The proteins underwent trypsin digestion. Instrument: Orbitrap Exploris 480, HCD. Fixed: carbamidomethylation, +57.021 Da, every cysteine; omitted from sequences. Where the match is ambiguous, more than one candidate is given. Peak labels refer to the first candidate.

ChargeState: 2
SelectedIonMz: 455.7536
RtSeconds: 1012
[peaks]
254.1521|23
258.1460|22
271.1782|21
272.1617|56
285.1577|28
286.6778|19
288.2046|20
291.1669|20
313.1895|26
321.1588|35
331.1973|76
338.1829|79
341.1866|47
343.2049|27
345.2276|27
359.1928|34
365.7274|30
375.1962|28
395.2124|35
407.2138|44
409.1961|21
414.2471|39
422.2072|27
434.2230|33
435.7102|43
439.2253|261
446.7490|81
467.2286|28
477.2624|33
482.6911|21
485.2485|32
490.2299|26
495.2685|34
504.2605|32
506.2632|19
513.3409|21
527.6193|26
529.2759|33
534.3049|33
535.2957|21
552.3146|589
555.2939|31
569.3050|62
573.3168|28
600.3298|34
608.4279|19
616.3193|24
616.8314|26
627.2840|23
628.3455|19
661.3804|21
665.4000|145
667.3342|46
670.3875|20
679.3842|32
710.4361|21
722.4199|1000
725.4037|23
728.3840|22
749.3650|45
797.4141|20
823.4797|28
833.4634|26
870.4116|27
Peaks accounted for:
y2+ 338.18
y4+ 552.31
y5+ 665.40
y6+ 722.42
b4+ 359.19
y2-NH3+ 321.16
y3-NH3+ 422.21
y4-H2O+ 534.30
a4+ 331.20
precursor-H2O++ 446.75
internal-TGL-H2O 254.15
internal-TGL 272.16
Proposed peptide: STGLLTYR, probability 0.99
Mods: none
Molecular formula: C40H67N11O13
Calculated monoisotopic mass: 909.4920 Da
Mass error: +0.7 ppm
Bonds covered: 4 of 7
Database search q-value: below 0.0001
Likely also present: ARFETTFVKDHDEAR [z=4] - y3+ 375.20, y4+ 490.23, b4+ 504.26, y5+ 627.28, y7+ 870.41